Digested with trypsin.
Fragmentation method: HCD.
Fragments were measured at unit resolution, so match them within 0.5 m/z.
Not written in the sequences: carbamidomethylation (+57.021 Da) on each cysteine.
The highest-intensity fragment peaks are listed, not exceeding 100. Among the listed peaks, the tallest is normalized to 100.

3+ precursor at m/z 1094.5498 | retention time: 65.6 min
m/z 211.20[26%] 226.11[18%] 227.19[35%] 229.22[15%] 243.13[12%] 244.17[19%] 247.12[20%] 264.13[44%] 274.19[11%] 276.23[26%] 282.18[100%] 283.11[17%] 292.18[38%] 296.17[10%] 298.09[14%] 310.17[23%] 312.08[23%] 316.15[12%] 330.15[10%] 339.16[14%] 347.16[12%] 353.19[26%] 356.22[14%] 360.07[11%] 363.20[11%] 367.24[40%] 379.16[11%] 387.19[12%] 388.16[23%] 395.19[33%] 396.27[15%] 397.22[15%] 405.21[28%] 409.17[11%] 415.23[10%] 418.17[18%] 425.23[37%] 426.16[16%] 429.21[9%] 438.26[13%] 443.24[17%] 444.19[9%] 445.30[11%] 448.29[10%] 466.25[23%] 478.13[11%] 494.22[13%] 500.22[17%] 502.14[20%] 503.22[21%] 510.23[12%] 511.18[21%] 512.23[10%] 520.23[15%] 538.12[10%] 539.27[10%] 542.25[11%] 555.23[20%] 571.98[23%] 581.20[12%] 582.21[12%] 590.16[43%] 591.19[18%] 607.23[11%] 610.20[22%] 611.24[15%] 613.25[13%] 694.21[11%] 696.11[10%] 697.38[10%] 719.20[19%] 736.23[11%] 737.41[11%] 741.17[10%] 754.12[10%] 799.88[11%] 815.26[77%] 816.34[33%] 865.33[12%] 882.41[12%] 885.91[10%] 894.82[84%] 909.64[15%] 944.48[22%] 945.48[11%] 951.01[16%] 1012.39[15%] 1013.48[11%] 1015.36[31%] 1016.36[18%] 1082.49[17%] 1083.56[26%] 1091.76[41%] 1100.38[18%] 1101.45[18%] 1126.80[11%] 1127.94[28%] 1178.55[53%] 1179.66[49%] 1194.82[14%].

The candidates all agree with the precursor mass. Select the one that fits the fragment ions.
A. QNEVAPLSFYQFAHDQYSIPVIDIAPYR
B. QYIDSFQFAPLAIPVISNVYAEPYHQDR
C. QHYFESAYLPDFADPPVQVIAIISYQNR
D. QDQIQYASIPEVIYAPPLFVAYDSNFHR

Answer: B (QYIDSFQFAPLAIPVISNVYAEPYHQDR). b and y ions that find a matching peak: 4 for A, 20 for B, 6 for C and 5 for D.

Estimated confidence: 0.99
Peak annotations:
- a(2), 264.13
- b(2), 292.18
- b(3)-H2O, 387.19
- b(3), 405.21
- y(3), 418.17
- b(4)-NH3, 503.22
- b(4), 520.23
- y(4), 555.23
- b(5), 607.23
- y(6), 815.26
- y(6)+i, 816.34
- b(7), 882.41
- y(15)^2, 894.82
- y(7), 944.48
- y(7)+i, 945.48
- y(16)^2, 951.01
- y(8), 1015.36
- y(8)+i, 1016.36
- b(9)-H2O or y(19)-H2O^2, 1082.49
- y(19)^2, 1091.76
- b(9), 1100.38
- y(9), 1178.55
- y(9)+i, 1179.66